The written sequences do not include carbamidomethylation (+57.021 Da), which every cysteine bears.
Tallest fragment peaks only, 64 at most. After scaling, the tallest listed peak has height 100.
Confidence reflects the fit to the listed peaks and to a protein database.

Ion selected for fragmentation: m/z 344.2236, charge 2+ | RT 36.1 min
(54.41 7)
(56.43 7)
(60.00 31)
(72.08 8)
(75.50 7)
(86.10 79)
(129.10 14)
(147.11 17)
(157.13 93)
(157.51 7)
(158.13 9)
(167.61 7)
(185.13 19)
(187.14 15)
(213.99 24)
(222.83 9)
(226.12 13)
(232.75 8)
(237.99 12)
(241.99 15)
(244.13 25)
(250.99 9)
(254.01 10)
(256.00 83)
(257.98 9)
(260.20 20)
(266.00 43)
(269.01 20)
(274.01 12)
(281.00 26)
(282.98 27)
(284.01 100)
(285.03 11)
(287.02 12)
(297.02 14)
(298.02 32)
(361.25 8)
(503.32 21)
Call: AIAATLK
Posterior probability: 95%
Mods: none
Molecular formula: C31H58N8O9
Calculated mass: 686.4327 Da
Error: -0.0 ppm
Explained intensity: 34%
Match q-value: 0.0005
Taxon: Streptococcus pneumoniae
Stretches of unproven order: A1-I2, A3-T5
Labelled peaks:
(54.41 7) (?)
(56.43 7) (?)
(60.00 31) (?)
(72.08 8) (?)
(75.50 7) (?)
(86.10 79) (imm(L/I))
(129.10 14) (y1-18)
(147.11 17) (y1)
(157.13 93) (a2)
(157.51 7) (?)
(158.13 9) (?)
(167.61 7) (?)
(185.13 19) (b2)
(187.14 15) (?)
(213.99 24) (?)
(222.83 9) (?)
(226.12 13) (internal AAT-18)
(232.75 8) (?)
(237.99 12) (?)
(241.99 15) (?)
(244.13 25) (internal AAT)
(250.99 9) (?)
(254.01 10) (?)
(256.00 83) (?)
(257.98 9) (?)
(260.20 20) (y2)
(266.00 43) (?)
(269.01 20) (?)
(274.01 12) (?)
(281.00 26) (?)
(282.98 27) (?)
(284.01 100) (?)
(285.03 11) (?)
(287.02 12) (?)
(297.02 14) (?)
(298.02 32) (?)
(361.25 8) (?)
(503.32 21) (y5)

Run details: The study's record names Streptococcus pneumoniae TIGR4 and Streptococcus pneumoniae D39. Proteins were proteolysed with trypsin. Source instrument: Q Exactive HF.